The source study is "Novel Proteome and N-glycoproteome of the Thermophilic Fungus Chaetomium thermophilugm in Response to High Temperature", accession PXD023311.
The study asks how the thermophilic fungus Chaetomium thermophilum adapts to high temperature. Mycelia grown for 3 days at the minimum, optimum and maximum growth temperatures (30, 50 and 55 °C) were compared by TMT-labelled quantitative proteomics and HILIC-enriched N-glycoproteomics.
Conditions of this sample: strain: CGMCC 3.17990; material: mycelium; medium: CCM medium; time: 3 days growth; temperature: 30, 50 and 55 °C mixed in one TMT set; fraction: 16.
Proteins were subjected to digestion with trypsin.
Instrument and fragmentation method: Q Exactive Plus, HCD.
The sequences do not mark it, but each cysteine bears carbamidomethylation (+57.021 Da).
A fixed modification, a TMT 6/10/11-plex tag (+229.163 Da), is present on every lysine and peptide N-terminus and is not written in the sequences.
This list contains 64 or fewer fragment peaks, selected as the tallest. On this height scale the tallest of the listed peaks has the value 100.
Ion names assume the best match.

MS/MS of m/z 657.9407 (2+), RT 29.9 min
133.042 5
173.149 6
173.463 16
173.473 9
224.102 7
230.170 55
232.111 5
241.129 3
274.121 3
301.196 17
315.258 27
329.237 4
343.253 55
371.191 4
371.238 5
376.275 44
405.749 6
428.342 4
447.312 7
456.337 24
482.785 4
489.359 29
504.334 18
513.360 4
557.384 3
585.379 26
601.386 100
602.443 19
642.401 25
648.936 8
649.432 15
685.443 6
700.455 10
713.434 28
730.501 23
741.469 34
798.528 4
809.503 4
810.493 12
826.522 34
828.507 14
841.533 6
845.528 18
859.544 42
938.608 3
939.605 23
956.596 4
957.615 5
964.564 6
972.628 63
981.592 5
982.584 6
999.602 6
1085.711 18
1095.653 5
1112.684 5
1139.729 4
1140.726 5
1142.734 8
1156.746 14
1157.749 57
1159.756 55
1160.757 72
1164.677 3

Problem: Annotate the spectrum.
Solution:
376.275  y1
489.359  y2
602.443  y3
730.501  y4
859.544  y5
972.628  y6
343.253  b1
456.337  b2
585.379  b3
713.434  b4
826.522  b5
939.605  b6
841.533  y5-H2O
809.503  b5-NH3
315.258  a1
428.342  a2
557.384  a3
685.443  a4
798.528  a5
648.936  precursor-H2O++
649.432  precursor-NH3++
371.191  int(IEQ)
230.170  intact tag

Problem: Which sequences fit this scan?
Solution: IIEQILK
Certainty: very strong, 99%